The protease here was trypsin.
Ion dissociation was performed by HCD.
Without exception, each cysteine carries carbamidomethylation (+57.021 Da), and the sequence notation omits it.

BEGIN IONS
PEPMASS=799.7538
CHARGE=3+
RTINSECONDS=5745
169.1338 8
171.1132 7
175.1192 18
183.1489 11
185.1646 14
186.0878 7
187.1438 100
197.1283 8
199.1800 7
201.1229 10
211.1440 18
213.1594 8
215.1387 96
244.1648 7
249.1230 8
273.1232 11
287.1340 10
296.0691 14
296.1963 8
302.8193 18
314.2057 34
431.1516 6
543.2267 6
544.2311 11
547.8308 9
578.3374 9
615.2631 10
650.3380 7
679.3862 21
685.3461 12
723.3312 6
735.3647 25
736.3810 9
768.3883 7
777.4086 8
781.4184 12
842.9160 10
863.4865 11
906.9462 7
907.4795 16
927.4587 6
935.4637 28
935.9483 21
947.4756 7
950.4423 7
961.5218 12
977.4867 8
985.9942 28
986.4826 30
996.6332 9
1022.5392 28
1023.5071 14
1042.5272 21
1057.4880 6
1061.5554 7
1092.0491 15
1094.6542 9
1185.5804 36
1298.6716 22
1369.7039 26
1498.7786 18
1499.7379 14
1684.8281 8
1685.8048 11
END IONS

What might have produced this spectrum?
TLVLTGQWEALYDEVTQFRK 99%

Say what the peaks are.
578.34 (y4) | 679.39 (y5) | 1022.54 (y8) | 1185.58 (y9) | 1298.67 (y10) | 1369.70 (y11) | 685.35 (y11++) | 1684.83 (y13) | 842.92 (y13++) | 906.95 (y14++) | 935.46 (y15++) | 985.99 (y16++) | 1042.53 (y17++) | 1092.05 (y18++) | 215.14 (b2) | 314.21 (b3) | 197.13 (b2-H2O) | 296.20 (b3-H2O) | 187.14 (a2) | 185.16 (int. LV-CO) | 186.09 (int. GQ) | 201.12 (int. VT) | 213.16 (int. LV) | 287.13 (int. TGQ)

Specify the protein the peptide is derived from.
Deoxyribose-phosphate aldolase (Dera, Q91YP3), residues 161 to 180.

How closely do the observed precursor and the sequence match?
m/z (calc) = 799.7531; error = +0.8 ppm.

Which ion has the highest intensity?
That's a2 at m/z 187.1438, in other words the first 2 residues (TL), charge 1+, minus CO.

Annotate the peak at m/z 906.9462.
m/z 906.9462 corresponds to y14++, i.e. the last 14 residues (QWEALYDEVTQFRK), charge 2+.